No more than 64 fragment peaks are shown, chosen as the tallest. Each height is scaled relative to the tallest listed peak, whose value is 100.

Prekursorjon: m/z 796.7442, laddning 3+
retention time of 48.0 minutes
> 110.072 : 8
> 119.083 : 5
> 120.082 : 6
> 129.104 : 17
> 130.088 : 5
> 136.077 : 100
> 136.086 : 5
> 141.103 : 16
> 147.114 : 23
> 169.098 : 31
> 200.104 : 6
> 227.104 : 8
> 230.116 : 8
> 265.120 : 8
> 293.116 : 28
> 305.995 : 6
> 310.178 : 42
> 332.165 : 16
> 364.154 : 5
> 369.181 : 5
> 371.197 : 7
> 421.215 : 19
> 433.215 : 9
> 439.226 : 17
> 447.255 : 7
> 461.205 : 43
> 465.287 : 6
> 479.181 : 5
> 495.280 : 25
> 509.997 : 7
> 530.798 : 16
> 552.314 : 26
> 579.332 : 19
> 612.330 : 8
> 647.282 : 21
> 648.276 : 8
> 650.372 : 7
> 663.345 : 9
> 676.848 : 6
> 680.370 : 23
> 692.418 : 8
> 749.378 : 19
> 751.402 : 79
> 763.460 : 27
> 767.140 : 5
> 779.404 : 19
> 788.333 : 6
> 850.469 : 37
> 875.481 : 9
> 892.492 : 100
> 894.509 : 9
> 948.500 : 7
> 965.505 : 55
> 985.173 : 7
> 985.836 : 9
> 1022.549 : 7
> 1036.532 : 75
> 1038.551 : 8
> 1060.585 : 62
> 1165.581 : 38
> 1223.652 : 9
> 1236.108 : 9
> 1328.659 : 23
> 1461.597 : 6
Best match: ILTHNLAEPAYEADVAQLEYK [99%]
PTMs: none | Precursor mass error: +4.1 ppm | Taxon: Homo sapiens
What each peak is: Imm-H at 110.072, y1-H2O at 129.104, y1-NH3 at 130.088, Imm-Y at 136.077, internal PA-CO at 141.103, y1 at 147.114, internal PA at 169.098, internal AQ at 200.104, internal EP at 227.104, internal YE-CO at 265.120, internal YE at 293.116, y2 at 310.178, internal PAY at 332.165, internal AYE at 364.154, internal AEPA at 369.181, internal QLE at 371.197, y3-H2O at 421.215, y3 at 439.226, internal EPAY at 461.205, b4 at 465.287, internal YEAD at 479.181, b9²⁺ at 495.280, b10²⁺ at 530.798, y4 at 552.314, b5 at 579.332, b11²⁺ at 612.330, y5-NH3 at 663.345, b12²⁺ at 676.848, y5 at 680.370, b6 at 692.418, y6 at 751.402, b7 at 763.460, y7 at 850.469, b8-NH3 at 875.481, b8 at 892.492, y8 at 965.505, y9 at 1036.532, b10 at 1060.585, y10 at 1165.581, b11 at 1223.652, y11 at 1328.659

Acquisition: The biological material was derived from Homo sapiens. Precursor fragmentation: HCD.